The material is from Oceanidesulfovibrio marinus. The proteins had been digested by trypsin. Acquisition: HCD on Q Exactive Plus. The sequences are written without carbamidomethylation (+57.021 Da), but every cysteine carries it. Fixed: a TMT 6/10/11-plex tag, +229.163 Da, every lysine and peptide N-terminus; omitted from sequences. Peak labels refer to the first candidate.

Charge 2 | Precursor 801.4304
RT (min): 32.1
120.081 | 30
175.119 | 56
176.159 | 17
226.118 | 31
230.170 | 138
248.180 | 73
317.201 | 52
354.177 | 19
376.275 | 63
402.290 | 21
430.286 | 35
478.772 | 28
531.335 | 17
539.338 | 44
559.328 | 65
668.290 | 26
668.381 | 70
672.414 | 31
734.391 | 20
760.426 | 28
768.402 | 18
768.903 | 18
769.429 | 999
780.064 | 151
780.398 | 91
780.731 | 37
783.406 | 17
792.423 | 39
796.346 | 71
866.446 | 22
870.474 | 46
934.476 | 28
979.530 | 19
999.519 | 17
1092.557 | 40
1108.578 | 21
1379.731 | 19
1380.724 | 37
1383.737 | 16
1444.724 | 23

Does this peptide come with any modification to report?
Yes, report oxidation on M5.

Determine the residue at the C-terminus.
Lysine [K].

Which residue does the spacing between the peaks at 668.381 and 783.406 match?
Between the peaks lies a gap of 115.025, matching aspartate (D), for which the residue mass is 115.027.

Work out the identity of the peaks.
230.17 (whole tag) | 317.20 (b1) | 376.28 (y1) | 402.29 (a2) | 430.29 (b2) | 531.34 (a3) | 539.34 (y2) | 559.33 (b3) | 668.38 (y3) | 672.41 (b4) | 769.43 (prec-CH4SO^2) | 783.41 (y4) | 792.42 (prec-H2O^2) | 866.45 (y5-CH4SO) | 870.47 (b6-CH4SO) | 934.48 (b6) | 979.53 (y6-CH4SO) | 999.52 (b7-CH4SO) | 1108.58 (y7-CH4SO)

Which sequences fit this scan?
* SIELM(ox)DEYK 99%

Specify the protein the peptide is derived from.
DUF2333 domain-containing protein (DQK91_03720, A0A6P1ZJL6), residues 263 to 271.

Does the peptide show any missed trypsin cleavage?
The peptide contains none.

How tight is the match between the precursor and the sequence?
Calculation gives m/z 801.4285, hence an error of +2.4 ppm.

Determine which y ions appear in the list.
y1, y2, y3 and y4.